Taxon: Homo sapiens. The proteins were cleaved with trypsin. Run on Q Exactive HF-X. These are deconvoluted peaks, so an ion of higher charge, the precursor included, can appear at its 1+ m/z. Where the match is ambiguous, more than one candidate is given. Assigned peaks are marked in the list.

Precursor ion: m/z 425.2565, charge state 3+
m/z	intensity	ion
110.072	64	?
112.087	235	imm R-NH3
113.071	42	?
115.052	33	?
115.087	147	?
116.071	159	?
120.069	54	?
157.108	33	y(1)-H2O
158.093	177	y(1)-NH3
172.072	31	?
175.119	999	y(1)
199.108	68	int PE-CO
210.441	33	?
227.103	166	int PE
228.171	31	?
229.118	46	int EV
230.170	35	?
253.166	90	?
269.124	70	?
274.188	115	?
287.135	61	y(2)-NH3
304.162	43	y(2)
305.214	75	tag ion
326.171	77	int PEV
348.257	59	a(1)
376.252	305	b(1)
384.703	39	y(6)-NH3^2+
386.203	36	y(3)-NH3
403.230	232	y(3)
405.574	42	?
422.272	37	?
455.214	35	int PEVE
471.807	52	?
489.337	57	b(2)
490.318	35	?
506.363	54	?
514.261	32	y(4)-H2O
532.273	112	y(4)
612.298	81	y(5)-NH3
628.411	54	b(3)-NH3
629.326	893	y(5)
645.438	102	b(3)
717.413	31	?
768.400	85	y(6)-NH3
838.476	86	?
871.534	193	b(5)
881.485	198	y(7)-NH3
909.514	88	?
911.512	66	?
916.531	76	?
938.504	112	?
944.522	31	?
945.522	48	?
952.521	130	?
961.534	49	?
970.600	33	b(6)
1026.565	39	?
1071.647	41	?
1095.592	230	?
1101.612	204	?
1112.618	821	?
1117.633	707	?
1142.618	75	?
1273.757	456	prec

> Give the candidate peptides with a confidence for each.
{"[TMTpro]-ALRPEVER": "almost certain, 99%"}